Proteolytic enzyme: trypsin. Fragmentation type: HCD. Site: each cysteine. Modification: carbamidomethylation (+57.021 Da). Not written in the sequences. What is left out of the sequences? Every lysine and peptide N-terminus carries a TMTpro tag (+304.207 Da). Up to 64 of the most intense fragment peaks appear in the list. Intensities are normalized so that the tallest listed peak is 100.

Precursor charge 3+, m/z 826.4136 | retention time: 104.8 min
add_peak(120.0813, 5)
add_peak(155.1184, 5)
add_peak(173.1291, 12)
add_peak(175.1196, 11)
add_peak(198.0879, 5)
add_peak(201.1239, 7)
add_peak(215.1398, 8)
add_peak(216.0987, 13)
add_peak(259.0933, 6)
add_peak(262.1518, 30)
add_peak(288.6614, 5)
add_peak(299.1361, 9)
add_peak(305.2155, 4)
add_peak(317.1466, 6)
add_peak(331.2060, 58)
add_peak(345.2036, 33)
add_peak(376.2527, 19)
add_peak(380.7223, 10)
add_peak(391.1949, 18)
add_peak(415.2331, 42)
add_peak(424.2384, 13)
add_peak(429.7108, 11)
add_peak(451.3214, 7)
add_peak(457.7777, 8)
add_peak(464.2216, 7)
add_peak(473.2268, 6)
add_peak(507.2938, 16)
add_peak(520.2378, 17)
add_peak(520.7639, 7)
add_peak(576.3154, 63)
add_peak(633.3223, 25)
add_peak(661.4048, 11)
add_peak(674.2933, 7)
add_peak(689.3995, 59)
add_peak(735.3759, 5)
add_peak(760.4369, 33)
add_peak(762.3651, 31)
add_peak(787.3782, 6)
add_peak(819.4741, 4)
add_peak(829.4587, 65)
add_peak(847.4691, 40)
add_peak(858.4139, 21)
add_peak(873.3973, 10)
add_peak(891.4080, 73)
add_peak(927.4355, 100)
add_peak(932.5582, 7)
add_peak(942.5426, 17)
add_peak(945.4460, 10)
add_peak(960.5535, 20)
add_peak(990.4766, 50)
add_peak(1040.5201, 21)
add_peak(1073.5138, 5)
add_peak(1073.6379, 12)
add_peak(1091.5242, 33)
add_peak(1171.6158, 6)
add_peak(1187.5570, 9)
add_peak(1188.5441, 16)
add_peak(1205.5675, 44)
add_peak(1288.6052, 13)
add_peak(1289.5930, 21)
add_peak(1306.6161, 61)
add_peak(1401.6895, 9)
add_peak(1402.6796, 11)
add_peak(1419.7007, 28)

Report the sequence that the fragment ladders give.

For the precursor at m/z 826.4136 in charge state 3+, the neutral mass is 2476.219 Da.

y series, read from the C-terminus, beginning at water plus a proton (19.018):
y1 175.1196: +156.1018 = R
y2 262.1518: +87.0322 = S
y3 391.1949: +129.0431 = E
y4 520.2378: +129.0429 = E
y5 633.3223: +113.0845 = L/I
y6 762.3651: +129.0428 = E
y7 891.4080: +129.0429 = E
y8 990.4766: +99.0686 = V
y9 1091.5242: +101.0476 = T
y10 1205.5675: +114.0433 = N
y11 1306.6161: +101.0486 = T
y12 1419.7007: +113.0846 = L/I
From the final y ion to the full peptide (MH+): 1057.53 = unidentified residues

The b ions, taken from the N-terminus, build up from a proton (1.007):
b1 376.2527: +375.2454 = A with the terminal +304.21
b2 507.2938: +131.0411 = M
b3 674.2933: +166.9995 = S(+79.97)
b4 787.3782: +113.0849 = L/I
b5 858.4139: +71.0357 = A
b6 945.4460: +87.0321 = S
b8 1171.6158: +226.1698 = tentatively L/I + L/I

Given the precursor mass, the b ion at 945.4460 and the y ion at 1419.7007 break bonds that are 113.09 apart: L/I

It matches AMS(+79.97)IASILTNTVEELEESR, which is 2476.209 Da by calculation. These steps cannot tell L from I.

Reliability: 0.99
Ion assignments:
- y1, 175.1196
- y2, 262.1518
- y3, 391.1949
- y4, 520.2378
- y5, 633.3223
- y6, 762.3651
- y7, 891.4080
- y8, 990.4766
- y9, 1091.5242
- y10, 1205.5675
- y11, 1306.6161
- y12, 1419.7007
- b1, 376.2527
- b2, 507.2938
- b3, 674.2933
- b4, 787.3782
- b5, 858.4139
- b6, 945.4460
- b8, 1171.6158
- y7-H2O, 873.3973
- y9-H2O, 1073.5138
- y10-H2O, 1187.5570
- y10-NH3, 1188.5441
- y11-H2O, 1288.6052
- y11-NH3, 1289.5930
- y12-H2O, 1401.6895
- y12-NH3, 1402.6796
- b3-H3PO4, 576.3154
- b4-H3PO4, 689.3995
- b5-H3PO4, 760.4369
- b6-H3PO4, 847.4691
- b6-H2O, 927.4355
- b7-H3PO4, 960.5535
- b7-H2O, 1040.5201
- b8-H3PO4, 1073.6379
- internal SI-CO, 173.1291
- internal TN-H2O, 198.0879
- internal SI, 201.1239
- internal LT, 215.1398
- internal TN, 216.0987
- internal EE, 259.0933
- internal TNT-H2O, 299.1361
- internal TNT, 317.1466
- tag ion, 305.2155